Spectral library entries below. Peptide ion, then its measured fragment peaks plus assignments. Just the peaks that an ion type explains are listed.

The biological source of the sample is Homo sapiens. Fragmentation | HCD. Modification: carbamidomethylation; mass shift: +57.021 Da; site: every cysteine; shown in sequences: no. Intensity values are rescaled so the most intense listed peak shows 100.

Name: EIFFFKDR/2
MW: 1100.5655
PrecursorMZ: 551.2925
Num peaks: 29
120.0815 77 imm F
175.1197 33 y1
215.1398 95 a2
225.1239 8 b2-H2O
233.1660 4 internal IF-CO
243.1348 28 b2
261.1612 8 internal IF
267.1504 23 internal FF-CO
276.1724 3 internal FK
283.1593 3 y4^2
290.1486 11 y2
295.1454 9 internal FF
356.6941 21 y5^2
372.1934 10 b3-H2O
390.2046 6 b3
391.2023 4 internal FKD
401.2159 3 y3-NH3
418.2425 30 y3
430.2281 48 y6^2
486.7695 6 y7^2
519.2612 3 b4-H2O
542.2875 33 prec-H2O^2
548.2831 6 y4-NH3
565.3113 86 y4
695.3519 6 y5-NH3
712.3801 76 y5
842.4245 6 y6-NH3
859.4484 100 y6
972.5295 2 y7
ID confidence: 99%

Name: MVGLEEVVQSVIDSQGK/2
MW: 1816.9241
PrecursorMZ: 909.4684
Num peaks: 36
143.1178 12 internal GL-CO
147.1126 5 y1
171.1125 12 internal GL
203.1206 52 a2
204.1338 15 y2
231.1154 26 b2
259.0917 15 internal EE
270.1811 4 internal VGL
288.1372 62 b3
300.1542 18 internal GLE
332.1930 13 y3
358.1606 13 internal EEV
373.2244 30 a4
399.2222 11 internal VGLE
401.2189 7 b4
419.2227 41 y4
429.1972 18 internal GLEE
530.2645 12 b5
534.2518 48 y5
630.3153 5 y6-NH3
631.3113 7 a6
647.3344 37 y6
659.3041 29 b6
746.4023 7 y7
758.3715 28 b7
816.4095 6 y8-NH3
833.4334 68 y8
857.4412 6 b8
943.4910 14 y9-H2O
944.4627 36 y9-NH3
961.4888 53 y9
1060.5613 100 y10
1159.6289 41 y11
1288.6648 36 y12
1417.7213 35 y13
1587.8262 20 y15
ID confidence: 99%

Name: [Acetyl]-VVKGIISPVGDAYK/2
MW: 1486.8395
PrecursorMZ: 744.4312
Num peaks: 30
129.1018 33 y1-H2O
130.0857 18 y1-NH3
136.0754 42 imm Y
147.1123 47 y1
292.1641 8 y2-H2O
310.1745 59 y2
361.2386 4 b7-H2O^2
369.1758 6 internal PVGD
381.2124 52 y3
418.7669 9 b8^2
539.3647 9 b5
553.2618 32 y5
554.3306 16 b11^2
589.8433 17 b12^2
615.3595 5 y12-H2O^2
652.4470 34 b6
721.4744 8 b7-H2O
735.4202 7 prec-H2O^2
735.9197 26 prec-NH3^2
739.4841 32 b7
749.3789 21 y7
836.4113 29 y8
907.6011 9 a9
935.5953 32 b9
949.4981 8 y9
1107.6454 100 b11
1119.5975 16 y11
1178.6858 81 b12
1313.7490 9 a13
1341.7458 48 b13
ID confidence: 90%